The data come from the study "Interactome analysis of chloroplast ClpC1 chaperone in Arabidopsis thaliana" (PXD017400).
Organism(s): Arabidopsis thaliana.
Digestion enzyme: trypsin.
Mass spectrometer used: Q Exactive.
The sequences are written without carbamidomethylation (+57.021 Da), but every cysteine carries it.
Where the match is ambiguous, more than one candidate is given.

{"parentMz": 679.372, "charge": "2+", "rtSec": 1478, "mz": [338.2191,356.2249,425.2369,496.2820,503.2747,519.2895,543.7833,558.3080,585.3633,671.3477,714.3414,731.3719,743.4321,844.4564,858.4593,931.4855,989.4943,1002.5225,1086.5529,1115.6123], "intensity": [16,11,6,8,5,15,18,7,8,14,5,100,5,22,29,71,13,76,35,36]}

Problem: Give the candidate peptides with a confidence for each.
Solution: ELLASLPDESKR (prob. 99%)

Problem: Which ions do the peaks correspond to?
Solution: y4 (519.29), y6 +PD (731.37), y7 +L (844.46), y8 +S (931.49), y9 +A (1002.52), y10 +L (1115.61), y10^2 (558.31), b3 +ELL (356.22), y6-NH3 (714.34), b5-H2O (496.28)

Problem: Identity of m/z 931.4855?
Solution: The m/z 931.4855 peak is y8, meaning the last 8 residues (SLPDESKR), charge 1+.